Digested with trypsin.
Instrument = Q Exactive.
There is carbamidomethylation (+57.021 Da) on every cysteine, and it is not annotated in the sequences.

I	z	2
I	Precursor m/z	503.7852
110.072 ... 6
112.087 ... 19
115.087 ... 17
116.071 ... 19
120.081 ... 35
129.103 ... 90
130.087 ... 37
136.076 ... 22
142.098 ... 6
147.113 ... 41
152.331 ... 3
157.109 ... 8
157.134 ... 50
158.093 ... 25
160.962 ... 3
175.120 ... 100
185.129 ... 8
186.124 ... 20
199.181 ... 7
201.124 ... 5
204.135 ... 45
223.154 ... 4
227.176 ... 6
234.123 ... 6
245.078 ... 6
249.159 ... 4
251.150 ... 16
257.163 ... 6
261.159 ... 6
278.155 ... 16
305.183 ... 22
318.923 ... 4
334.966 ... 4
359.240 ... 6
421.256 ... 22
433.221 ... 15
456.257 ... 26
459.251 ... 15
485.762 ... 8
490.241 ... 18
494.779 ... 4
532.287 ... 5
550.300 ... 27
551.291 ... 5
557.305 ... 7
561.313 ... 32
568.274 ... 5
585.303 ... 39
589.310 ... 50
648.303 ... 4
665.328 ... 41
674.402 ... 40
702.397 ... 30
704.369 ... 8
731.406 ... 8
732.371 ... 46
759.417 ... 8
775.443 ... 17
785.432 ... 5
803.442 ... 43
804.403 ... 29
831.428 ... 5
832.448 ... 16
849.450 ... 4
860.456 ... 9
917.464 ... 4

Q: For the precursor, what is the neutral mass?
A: First m/z − 1.00728, then × 2: 1005.556 Da.

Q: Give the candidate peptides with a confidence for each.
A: RFEGVLTGK [99%]

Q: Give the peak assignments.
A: 147.113 y1, 204.135 y2, 305.183 y3, 433.221 b3, 490.241 b4, 589.310 b5, 702.397 b6, 803.442 b7, 860.456 b8, 129.103 y1-H2O, 130.087 y1-NH3, 186.124 y2-H2O, 201.124 y4-NH3++, 832.448 y8-H2O, 785.432 b7-H2O, 561.313 a5, 674.402 a6, 775.443 a7, 494.779 parent-H2O++, 112.087 imm(R-NH3), 120.081 imm(F)

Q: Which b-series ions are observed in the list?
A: b3, b4, b5, b6, b7 and b8.

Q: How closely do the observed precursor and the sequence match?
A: The expected m/z is 503.7876, making the error -4.8 ppm.

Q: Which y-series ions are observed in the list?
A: y1, y2 and y3.